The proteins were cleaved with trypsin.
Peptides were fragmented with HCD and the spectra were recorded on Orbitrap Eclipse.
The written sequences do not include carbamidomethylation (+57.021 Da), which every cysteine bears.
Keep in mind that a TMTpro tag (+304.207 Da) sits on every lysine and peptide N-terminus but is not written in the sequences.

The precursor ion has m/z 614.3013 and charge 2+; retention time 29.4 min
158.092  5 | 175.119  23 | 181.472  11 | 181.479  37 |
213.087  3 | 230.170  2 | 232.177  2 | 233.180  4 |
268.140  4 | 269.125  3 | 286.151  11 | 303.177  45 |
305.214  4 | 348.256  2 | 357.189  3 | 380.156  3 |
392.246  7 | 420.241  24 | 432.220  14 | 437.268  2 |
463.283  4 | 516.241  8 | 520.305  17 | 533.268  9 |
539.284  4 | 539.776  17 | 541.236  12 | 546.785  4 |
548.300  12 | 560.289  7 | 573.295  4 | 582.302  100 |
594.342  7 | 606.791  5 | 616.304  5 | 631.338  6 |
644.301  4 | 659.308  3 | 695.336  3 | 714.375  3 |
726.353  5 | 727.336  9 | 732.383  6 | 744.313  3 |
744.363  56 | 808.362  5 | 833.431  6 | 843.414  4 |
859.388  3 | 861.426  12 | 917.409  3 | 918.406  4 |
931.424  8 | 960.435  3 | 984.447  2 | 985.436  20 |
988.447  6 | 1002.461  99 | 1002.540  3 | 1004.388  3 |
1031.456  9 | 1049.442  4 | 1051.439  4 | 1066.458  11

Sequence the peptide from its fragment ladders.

For the precursor at m/z 614.3013 in charge state 2+, the neutral mass is 1226.588 Da.

y series, read from the C-terminus, beginning at water plus a proton (19.018):
y1 175.119: +156.101 = R
y2 303.177: +128.058 = Q
y3 432.220: +129.043 = E
y4 533.268: +101.048 = T
y6 808.362: +275.094 = possibly M(+15.99) + Q (order not shown)
Last y ion to whole peptide (MH+): 419.23 = D with the terminal +304.21

b ions read from the N-terminal end; the starting point is a proton (1.007):
b1 420.241: +419.234 = D with the terminal +304.21
b2 548.300: +128.059 = Q
b3 695.336: +147.036 = M(+15.99)

Record: peptide DQM[Oxidation]TEQR, matched; mass 1226.589 Da, calculated.

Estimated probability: 99%
Peak annotations:
158.092	y1-17
175.119	y1
286.151	y2-17
303.177	y2
305.214	whole tag
392.246	a1
420.241	b1
432.220	y3
516.241	y4-17
520.305	a2
533.268	y4
548.300	b2
582.302	parent-64^2
616.304	y5-64
631.338	b3-64
695.336	b3
732.383	b4-64
744.363	y6-64
808.362	y6
861.426	b5-64